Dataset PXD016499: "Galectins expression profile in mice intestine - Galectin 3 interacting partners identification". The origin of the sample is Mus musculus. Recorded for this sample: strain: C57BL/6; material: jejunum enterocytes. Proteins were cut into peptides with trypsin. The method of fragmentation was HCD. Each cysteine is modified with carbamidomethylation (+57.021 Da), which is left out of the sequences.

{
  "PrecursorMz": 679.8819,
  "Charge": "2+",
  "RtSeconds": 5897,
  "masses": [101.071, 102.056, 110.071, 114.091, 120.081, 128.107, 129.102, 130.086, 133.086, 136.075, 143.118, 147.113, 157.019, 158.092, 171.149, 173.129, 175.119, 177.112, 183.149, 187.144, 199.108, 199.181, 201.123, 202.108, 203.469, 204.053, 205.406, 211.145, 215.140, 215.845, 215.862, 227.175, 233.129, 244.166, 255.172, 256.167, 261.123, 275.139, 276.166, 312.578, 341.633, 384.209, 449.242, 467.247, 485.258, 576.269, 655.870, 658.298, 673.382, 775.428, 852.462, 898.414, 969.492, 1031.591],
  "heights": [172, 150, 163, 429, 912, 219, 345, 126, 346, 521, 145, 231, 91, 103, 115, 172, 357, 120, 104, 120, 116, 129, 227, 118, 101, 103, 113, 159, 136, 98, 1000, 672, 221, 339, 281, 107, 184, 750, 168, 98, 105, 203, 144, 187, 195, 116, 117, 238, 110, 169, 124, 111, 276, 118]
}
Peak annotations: 147.113 is y1 +K; 244.166 is y2 +P; 775.428 is y7; 255.172 is b2 +[+42.0106]-VL; 384.209 is b3 +E; 485.258 is b4 +T; 129.102 is y1-H2O; 130.086 is y1-NH3; 467.247 is b4-H2O; 114.091 is a1; 227.175 is a2; 256.167 is VGV internal; 102.056 is E immonium; 120.081 is F immonium
Suggested sequence: [+42.0106]-VLETVGVFEVPK
P(correct): 90%
Modifications: acetylation on the N-terminus
Elemental formula: C64H103N13O19
Mass error: -0.1 ppm
Bonds covered: 6 of 11
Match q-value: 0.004
From protein: Polymerase delta-interacting protein 2 (Poldip2, Q91VA6)
Position in protein: 61-72
Species: Mus musculus
Measured neutral mass: 1357.749 Da